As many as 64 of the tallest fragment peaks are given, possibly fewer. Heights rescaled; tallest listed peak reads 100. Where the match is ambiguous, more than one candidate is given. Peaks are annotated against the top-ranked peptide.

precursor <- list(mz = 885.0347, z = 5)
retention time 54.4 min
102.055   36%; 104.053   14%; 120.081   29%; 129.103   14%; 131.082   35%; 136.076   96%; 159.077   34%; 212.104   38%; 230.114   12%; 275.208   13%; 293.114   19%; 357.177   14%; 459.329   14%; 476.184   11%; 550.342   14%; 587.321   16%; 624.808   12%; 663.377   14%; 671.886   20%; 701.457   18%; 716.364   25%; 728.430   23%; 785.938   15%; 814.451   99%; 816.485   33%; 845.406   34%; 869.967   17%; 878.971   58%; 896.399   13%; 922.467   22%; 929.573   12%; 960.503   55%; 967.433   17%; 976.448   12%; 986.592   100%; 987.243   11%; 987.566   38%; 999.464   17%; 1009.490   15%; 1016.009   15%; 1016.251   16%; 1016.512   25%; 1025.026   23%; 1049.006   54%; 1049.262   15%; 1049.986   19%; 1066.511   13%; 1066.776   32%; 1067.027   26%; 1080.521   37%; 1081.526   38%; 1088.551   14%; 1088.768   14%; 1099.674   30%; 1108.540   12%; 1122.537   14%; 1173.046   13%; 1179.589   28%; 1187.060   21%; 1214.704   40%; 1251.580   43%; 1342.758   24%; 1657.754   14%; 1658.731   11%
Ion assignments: {"y2": 275.208, "y4": 459.329, "y6": 701.457, "y7": 816.485, "y8": 929.573, "y9": 986.592, "y10": 1099.674, "y10²⁺": 550.342, "y11": 1214.704, "y12": 1342.758, "y12²⁺": 671.886, "y13²⁺": 728.430, "y14²⁺": 785.938, "y15²⁺": 814.451, "y16²⁺": 878.971, "y17²⁺": 960.503, "y18²⁺": 1025.026, "y28³⁺": 1081.526, "b2": 159.077, "b3": 230.114, "b5": 476.184, "b9": 896.399, "b10": 967.433, "b11": 1080.521, "b12": 1179.589, "b16": 1657.754, "b19²⁺": 999.464, "b20²⁺": 1049.006, "b21²⁺": 1122.537, "b22²⁺": 1187.060, "b23²⁺": 1251.580, "y1-H2O": 129.103, "y12-NH3²⁺": 663.377, "y16-H2O²⁺": 869.967, "y18-H2O²⁺": 1016.009, "y18-NH3²⁺": 1016.512, "b3-H2O": 212.104, "b13-H2O²⁺": 624.808, "a2": 131.082, "internal EY": 293.114, "internal DIQ": 357.177, "internal PKDVF": 587.321, "internal PKDVFE": 716.364, "imm(E)": 102.055, "imm(M)": 104.053, "imm(F)": 120.081, "imm(Y)": 136.076}
Suggested sequence: ASAMDPSHVALVSMEMPKDVFEEYEGDIQDIGIDLEALKK
Certainty: 99%
Modified residues: none
Molecular formula: C193H306N46O66S3
Mass error: +4.7 ppm
Share of listed intensity explained: 81%
Bonds covered: 26 of 39
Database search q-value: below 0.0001
Order not shown by the fragments: A1-S2, M4-D5, P6-V9, S13-M16, P17-D19, L35-E36, A37-L38

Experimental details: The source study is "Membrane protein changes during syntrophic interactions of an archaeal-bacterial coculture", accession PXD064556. Organisms in this study: Nitratidesulfovibrio vulgaris str. Hildenborough and Methanococcus maripaludis S2. Sample conditions: treatment: monoculture; material: whole cells; medium: CCMA medium, anaerobic, 37 °C; time: stationary phase. Peptides were produced with trypsin as the protease. Instrument: Orbitrap Exploris 480, HCD.